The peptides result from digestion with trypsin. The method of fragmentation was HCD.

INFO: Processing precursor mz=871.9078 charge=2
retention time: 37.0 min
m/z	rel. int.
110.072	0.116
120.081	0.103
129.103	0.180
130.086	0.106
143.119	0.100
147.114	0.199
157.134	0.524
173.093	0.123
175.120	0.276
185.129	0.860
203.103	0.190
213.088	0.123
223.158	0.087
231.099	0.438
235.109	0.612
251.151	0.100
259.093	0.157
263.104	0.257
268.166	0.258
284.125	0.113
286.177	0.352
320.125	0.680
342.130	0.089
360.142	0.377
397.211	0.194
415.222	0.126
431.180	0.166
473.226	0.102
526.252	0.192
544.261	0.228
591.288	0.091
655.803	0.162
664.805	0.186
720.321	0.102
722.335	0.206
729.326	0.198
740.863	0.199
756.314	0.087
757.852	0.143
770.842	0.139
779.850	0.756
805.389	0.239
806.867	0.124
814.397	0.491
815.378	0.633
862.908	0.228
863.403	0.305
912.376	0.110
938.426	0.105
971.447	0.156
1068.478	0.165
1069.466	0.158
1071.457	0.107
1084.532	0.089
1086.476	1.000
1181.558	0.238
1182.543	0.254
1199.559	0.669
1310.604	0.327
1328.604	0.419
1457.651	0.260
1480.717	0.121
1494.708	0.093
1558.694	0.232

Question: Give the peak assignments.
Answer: 175.12 y1 +R, 1084.53 y10, 1199.56 y11 +D, 722.34 y13^2 +PF, 1558.69 y14 +D, 779.85 y14^2, 815.38 y15^2 +A, 185.13 b2 +LA, 397.21 b4 +DP, 863.40 b8, 720.32 b14^2, 805.39 y7-18, 1328.60 y12-18, 664.81 y12-18^2, 770.84 y14-18^2, 806.87 y15-17^2, 157.13 a2, 862.91 parent-18^2, 284.13 internal ADP, 320.13 internal DFG, 342.13 internal DPE, 110.07 imm(H), 120.08 imm(F)

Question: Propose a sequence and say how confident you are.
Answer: LADPFDFGGGHIDPER (confidence 99%)

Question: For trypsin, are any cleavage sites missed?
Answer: The peptide contains none.

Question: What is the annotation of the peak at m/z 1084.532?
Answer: The identity of the m/z 1084.532 peak is y10: the last 10 residues (FGGGHIDPER), charge 1+.